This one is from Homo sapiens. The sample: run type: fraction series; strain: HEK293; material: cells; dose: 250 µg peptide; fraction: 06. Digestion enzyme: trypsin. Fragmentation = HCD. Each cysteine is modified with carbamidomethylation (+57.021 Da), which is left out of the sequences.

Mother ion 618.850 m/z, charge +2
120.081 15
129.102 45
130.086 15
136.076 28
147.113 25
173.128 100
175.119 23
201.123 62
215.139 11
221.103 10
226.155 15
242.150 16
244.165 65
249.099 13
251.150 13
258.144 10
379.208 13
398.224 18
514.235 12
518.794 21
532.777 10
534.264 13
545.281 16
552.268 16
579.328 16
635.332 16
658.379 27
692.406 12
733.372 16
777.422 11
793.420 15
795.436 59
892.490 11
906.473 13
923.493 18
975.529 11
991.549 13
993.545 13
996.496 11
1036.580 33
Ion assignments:
* 147.113 = y1+ +K
* 244.165 = y2+ +P
* 658.379 = y6+
* 795.436 = y7+ +H
* 398.224 = y7++
* 923.493 = y8+ +Q
* 1036.580 = y9+ +L
* 518.794 = y9++
* 201.123 = b2+ +TV
* 579.328 = b5+ +LQH
* 692.406 = b6+ +I
* 892.490 = b8+ +EA
* 993.545 = b9+ +T
* 129.102 = y1-H2O+
* 130.086 = y1-NH3+
* 226.155 = y2-H2O+
* 777.422 = y7-H2O+
* 906.473 = y8-NH3+
* 975.529 = b9-H2O+
* 173.128 = a2+
* 242.150 = int LQ
* 251.150 = int HI
* 379.208 = int LQH
Proposed peptides:
1. TVLQHIEATPK - 0.99
Cleavages seen: 8 of 10; Source protein: GREB1-like protein (GREB1L, Q9C091); Protein positions: 1650-1660; Organism: Homo sapiens; Order not shown by the fragments: T1-V2, E7-A8